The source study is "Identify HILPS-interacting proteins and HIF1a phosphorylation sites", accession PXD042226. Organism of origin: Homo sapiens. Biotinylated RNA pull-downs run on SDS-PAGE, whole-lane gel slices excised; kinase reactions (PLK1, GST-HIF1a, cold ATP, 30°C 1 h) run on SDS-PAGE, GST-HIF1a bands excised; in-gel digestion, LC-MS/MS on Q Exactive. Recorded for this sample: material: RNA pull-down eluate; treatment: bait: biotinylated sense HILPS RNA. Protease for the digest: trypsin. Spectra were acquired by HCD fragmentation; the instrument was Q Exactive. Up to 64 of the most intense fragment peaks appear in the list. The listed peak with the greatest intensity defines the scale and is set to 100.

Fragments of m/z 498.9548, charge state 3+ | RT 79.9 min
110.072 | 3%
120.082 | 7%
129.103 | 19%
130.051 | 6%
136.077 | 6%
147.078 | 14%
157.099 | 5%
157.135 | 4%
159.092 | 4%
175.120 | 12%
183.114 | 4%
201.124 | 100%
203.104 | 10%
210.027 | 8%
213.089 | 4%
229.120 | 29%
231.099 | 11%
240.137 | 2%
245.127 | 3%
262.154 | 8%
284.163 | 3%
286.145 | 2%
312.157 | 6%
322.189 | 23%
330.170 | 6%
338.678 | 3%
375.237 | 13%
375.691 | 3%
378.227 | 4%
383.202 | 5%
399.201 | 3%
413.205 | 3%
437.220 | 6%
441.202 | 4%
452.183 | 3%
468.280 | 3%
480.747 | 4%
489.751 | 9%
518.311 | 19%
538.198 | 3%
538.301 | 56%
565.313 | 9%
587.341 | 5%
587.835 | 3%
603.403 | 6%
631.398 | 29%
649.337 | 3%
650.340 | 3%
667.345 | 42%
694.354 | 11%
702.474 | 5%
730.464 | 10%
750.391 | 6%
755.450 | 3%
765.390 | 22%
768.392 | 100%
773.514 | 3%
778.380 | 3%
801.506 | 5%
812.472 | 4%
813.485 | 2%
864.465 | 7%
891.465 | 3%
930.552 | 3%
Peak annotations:
175.120: y(1)+ +R
322.189: y(2)+ +F
437.220: y(3)+ +D
565.313: y(4)+ +K
694.354: y(5)+ +Q[Deamidated]
765.390: y(6)+ +A
383.202: y(6)++
864.465: y(7)+ +V
518.311: b(4)+
631.398: b(5)+ +L
730.464: b(6)+ +V
801.506: b(7)+ +A
930.552: b(8)+ +Q[Deamidated]
587.341: b(10)++ +KD
338.678: y(5)-H2O++
603.403: a(5)+
702.474: a(6)+
773.514: a(7)+
120.082: imm F
Rank 1: RLTFLVAQ[Deamidated]KDFR - almost certain, 99%
Mods: deamidation on Q8 | Calculated mass: 1493.8354 Da | Precursor mass error: +4.8 ppm | Protein match: Acetyl-CoA carboxylase 1 (ACACA, Q13085) | Residues: 1326-1337 | Organism: Homo sapiens | Stretches of unproven order: R1-F4